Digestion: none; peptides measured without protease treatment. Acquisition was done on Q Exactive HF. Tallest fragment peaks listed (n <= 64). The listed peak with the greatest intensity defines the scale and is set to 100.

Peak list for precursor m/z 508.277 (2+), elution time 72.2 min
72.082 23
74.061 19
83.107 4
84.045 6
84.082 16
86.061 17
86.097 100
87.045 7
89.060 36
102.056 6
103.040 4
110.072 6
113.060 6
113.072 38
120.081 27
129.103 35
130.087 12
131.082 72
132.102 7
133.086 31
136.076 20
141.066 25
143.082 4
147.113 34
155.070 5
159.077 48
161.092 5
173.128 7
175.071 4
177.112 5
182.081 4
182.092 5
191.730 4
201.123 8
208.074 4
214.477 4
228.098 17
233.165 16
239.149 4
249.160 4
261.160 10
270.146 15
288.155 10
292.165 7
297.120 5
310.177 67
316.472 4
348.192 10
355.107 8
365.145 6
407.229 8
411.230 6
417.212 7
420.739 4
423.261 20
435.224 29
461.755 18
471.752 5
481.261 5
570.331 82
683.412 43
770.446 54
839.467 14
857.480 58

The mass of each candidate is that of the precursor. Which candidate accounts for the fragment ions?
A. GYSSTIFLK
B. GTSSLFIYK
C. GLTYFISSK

GTSSLFIYK (B). b and y ions with a match: 1 for A, 8 for B and 2 for C.

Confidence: near certain
Interpreted peaks:
* 147.11 = y1
* 310.18 = y2
* 423.26 = y3
* 570.33 = y4
* 683.41 = y5
* 770.45 = y6
* 857.48 = y7
* 159.08 = b2
* 129.10 = y1-H2O
* 130.09 = y1-NH3
* 292.17 = y2-H2O
* 839.47 = y7-H2O
* 141.07 = b2-H2O
* 228.10 = b3-H2O
* 131.08 = a2
* 173.13 = internal SL-CO
* 175.07 = internal SS
* 201.12 = internal SL
* 233.17 = internal LF-CO
* 261.16 = internal LF
* 270.15 = internal SSL-H2O
* 288.16 = internal SSL
* 348.19 = internal SLF
* 435.22 = internal SSLF
* 74.06 = imm. T
* 84.08 = imm. K-NH3
* 86.10 = imm. L/I
* 120.08 = imm. F
* 136.08 = imm. Y